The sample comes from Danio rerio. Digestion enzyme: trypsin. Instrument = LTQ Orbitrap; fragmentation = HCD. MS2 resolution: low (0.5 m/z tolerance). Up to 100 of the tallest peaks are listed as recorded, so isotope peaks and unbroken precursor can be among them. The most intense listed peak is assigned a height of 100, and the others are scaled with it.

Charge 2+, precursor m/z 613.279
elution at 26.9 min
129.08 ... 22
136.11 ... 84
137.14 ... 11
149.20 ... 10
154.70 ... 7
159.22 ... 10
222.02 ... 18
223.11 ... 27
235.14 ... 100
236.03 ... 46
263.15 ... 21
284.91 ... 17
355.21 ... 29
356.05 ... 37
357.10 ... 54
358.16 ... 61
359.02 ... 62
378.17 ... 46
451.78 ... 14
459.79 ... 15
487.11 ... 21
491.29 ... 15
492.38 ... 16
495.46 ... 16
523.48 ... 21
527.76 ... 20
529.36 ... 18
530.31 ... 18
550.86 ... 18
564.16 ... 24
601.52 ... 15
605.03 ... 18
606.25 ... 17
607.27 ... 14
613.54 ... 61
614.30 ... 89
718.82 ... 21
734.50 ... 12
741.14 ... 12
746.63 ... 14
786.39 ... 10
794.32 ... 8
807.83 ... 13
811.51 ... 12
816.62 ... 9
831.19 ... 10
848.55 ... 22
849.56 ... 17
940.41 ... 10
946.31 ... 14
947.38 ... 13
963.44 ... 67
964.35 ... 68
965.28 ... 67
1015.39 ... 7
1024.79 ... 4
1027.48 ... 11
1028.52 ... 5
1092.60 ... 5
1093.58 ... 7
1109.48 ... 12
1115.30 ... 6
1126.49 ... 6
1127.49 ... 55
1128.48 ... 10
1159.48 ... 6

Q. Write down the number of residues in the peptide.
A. Residue count: 10.

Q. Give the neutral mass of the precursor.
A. Result 1224.543 Da; calc: (m/z − 1.00728) × 2.

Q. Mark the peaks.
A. 491.29 y(4); 734.50 y(6) +QD; 963.44 y(8) +DN; 1126.49 y(9) +Y; 263.15 b(2) +VY; 129.08 y(1)-H2O; 1109.48 y(9)-NH3; 235.14 a(2); 378.17 y(3) or b(3); 136.11 immonium Y

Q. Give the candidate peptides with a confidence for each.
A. VYDNQDLC[Carbamidomethyl]AK (near certain, 99%)

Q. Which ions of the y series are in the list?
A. y4, y6, y8 and y9.

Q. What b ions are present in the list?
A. b2.

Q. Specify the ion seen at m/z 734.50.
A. At m/z 734.50: y(6), corresponding to the last 6 residues (QDLCAK), charge 1+.